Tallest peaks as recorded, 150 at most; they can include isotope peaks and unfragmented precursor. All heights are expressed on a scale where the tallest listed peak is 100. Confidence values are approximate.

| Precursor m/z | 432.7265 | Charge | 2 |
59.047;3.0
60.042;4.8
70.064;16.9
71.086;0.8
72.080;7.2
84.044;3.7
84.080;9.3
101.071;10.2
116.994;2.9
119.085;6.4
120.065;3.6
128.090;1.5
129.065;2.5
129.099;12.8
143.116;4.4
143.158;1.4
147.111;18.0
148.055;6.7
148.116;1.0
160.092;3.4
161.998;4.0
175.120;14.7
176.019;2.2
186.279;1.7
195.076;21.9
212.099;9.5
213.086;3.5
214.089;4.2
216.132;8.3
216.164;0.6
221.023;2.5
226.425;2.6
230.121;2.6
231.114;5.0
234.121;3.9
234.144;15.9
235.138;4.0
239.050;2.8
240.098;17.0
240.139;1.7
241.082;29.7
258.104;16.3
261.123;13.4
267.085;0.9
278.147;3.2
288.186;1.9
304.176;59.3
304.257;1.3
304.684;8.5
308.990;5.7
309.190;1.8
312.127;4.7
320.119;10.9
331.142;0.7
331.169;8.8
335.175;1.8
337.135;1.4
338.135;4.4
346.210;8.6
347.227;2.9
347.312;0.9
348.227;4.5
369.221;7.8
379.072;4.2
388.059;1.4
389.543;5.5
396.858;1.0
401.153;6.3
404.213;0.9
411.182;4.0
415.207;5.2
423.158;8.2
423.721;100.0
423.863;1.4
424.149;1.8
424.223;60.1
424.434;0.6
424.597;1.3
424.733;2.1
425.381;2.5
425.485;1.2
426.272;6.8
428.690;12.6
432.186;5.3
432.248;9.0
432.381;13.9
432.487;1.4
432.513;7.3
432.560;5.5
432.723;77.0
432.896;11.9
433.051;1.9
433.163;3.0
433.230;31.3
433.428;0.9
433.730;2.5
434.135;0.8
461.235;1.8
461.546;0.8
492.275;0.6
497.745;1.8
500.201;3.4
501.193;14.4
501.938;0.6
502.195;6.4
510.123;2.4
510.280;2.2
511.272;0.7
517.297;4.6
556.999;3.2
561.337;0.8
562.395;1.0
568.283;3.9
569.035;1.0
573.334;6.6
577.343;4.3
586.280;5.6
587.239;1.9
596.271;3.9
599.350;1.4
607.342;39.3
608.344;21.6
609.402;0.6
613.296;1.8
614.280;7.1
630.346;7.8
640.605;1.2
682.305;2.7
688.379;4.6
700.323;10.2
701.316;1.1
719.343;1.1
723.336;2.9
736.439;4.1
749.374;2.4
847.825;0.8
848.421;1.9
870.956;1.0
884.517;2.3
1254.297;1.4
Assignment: QEPYISK, 80%
Observed mass: 863.438 Da
Labelled peaks:
423.721 prec-H2O^2
432.723 prec^2
424.223 prec-H2O^2 isotope
304.176 y5^2
607.342 y5
241.082 b2-NH3
608.344 y5 isotope
147.111 y1
240.098 b2-H2O
70.064 immonium P
258.104 b2
234.144 y2
501.193 b4-NH3
261.123 int(PY)
101.071 a1
700.323 b6-H2O
84.080 immonium K-NH3
216.132 y2-H2O
614.280 b5-NH3
502.195 b4-NH3 isotope
338.135 b3-NH3
84.044 immonium E-H2O
347.227 y3
510.280 y4
461.235 int(PYIS)
613.296 b5-H2O
719.343 y6-NH3
701.316 b6-NH3
148.116 y1 isotope
492.275 y4-H2O

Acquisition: Species sampled: Morus alba. Conditions of this sample: material: suspension culture cells; extract: total protein, phenol extraction, tryptic digest. Digest: trypsin. Precursors were fragmented using CID; instrument: 6550 iFunnel Q-TOF LC/MS.